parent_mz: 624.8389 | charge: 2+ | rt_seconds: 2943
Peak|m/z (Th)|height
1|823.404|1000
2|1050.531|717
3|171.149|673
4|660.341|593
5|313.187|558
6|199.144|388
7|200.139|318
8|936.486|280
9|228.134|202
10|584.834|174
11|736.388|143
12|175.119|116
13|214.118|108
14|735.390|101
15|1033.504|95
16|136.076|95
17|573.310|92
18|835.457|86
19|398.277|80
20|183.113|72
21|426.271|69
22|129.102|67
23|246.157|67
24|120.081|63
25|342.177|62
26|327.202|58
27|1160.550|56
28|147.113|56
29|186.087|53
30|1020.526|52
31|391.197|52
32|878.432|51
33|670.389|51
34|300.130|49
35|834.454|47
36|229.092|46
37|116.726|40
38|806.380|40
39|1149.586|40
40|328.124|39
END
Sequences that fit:
* VVNLYSNNVAR 99%
Modifications: none
Formula: C54H89N17O17
Calculated mass: 1247.6622 Da
Error: +0.8 ppm
Cleavages seen: 7 of 10
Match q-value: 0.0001
Protein match: peptidylprolyl isomerase (AXG93_2210s1150, A0A176VY03)
Protein positions: 338-348
Neutral mass: 1247.663 Da
Assignments: imm. Y = 136.076 | a2 = 171.149 | y1 = 175.119 | b2 = 199.144 | internal NL-CO = 200.139 | internal VN = 214.118 | internal NL = 228.134 | internal NN = 229.092 | y2 = 246.157 | b3 = 313.187 | internal VNL = 327.202 | internal NLY = 391.197 | a4 = 398.277 | b4 = 426.271 | y5 = 573.310 | y6 = 660.341 | y7-NH3 = 806.380 | y7 = 823.404 | y8 = 936.486 | y9-NH3 = 1033.504 | y9 = 1050.531

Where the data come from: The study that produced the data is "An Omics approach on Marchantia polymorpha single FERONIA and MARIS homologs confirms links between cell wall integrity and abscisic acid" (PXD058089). Source organism: Marchantia polymorpha. Proteolytic enzyme: trypsin. Fragmentation was carried out by HCD, with Q Exactive Plus as the instrument.